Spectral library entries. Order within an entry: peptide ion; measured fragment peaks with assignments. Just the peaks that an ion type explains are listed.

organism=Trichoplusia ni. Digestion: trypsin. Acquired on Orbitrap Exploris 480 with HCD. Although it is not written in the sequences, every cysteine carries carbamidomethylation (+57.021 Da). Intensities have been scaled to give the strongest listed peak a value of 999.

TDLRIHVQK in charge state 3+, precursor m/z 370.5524
129.102 <999>[y1-H2O] 130.086 <488>[y1-NH3] 147.113 <569>[y1] 189.087 <315>[a2] 199.071 <107>[b2-H2O] 217.082 <298>[b2] 228.134 <218>[internal VQ] 237.134 <90>[internal HV] 257.161 <398>[y2-H2O] 258.145 <686>[y2-NH3]
270.191 <114>[internal LR] 275.171 <304>[y2] 298.527 <444>[y7+++] 336.870 <110>[y8+++] 359.703 <149>[b6-H2O++] 364.549 <174>[parent-H2O+++] 368.708 <251>[b6++] 374.238 <432>[y3] 385.219 <121>[internal DLR] 390.745 <130>[y6++]
438.774 <135>[y7-NH3++] 447.287 <871>[y7++] 486.267 <180>[b4] 496.288 <187>[y8-NH3++] 504.801 <813>[y8++] 511.299 <124>[y4] 520.335 <596>[internal LRIH] 599.352 <115>[b5] 736.411 <260>[b6]
P(correct): 0.99

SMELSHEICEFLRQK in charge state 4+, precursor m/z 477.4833
120.081 <437>[imm F] 129.102 <123>[y1-H2O] 133.043 <242>[imm C(cam)] 147.113 <149>[y1] 191.085 <999>[a2] 219.079 <112>[b2] 346.217 <144>[y5++] 354.141 <143>[internal SHE] 431.273 <171>[y3] 453.899 <220>[y10+++]
467.226 <300>[internal ELSH] 482.910 <201>[y11+++] 544.357 <433>[y4] 611.816 <225>[y9++] 674.401 <159>[y5-NH3] 680.346 <316>[y10++] 691.425 <439>[y5] 723.862 <521>[y11++] 780.402 <165>[y12++] 780.907 <178>[y12++ iso1]
820.468 <335>[y6] 980.497 <347>[y7] 1222.621 <208>[y9]
P(correct): 0.99

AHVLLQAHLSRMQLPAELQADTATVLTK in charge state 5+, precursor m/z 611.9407
129.102 <73>[y1-H2O] 130.086 <44>[y1-NH3] 147.113 <94>[y1] 169.097 <89>[internal PA] 173.128 <52>[internal LS-CO] 181.109 <65>[a2] 189.087 <53>[internal DT-CO] 201.124 <39>[internal LS] 209.103 <520>[b2] 217.082 <54>[internal DT]
242.149 <87>[internal LQ] 248.161 <142>[y2] 298.140 <180>[internal PAE] 308.172 <206>[b3] 361.245 <163>[y3] 411.221 <66>[internal LPAE] 415.734 <58>[y8-H2O++] 421.256 <62>[b4] 435.752 <54>[b8++] 451.253 <42>[y9-H2O++]
460.313 <86>[y4] 495.943 <89>[b13+++] 515.283 <43>[y10-H2O++] 533.636 <286>[b14+++] 561.361 <208>[y5] 565.988 <128>[b15+++] 589.667 <475>[b16+++] 632.397 <241>[y6] 632.680 <999>[b17+++] 670.376 <59>[b18+++]
679.380 <53>[b12++] 743.410 <252>[b13++] 799.951 <530>[b14++] 830.466 <116>[y8-H2O] 848.473 <357>[y8] 883.996 <202>[b16++] 901.502 <148>[y9-H2O] 919.510 <361>[y9] 948.517 <478>[b17++] 1005.060 <70>[b18++]
1030.541 <58>[y10-NH3]
P(correct): 0.99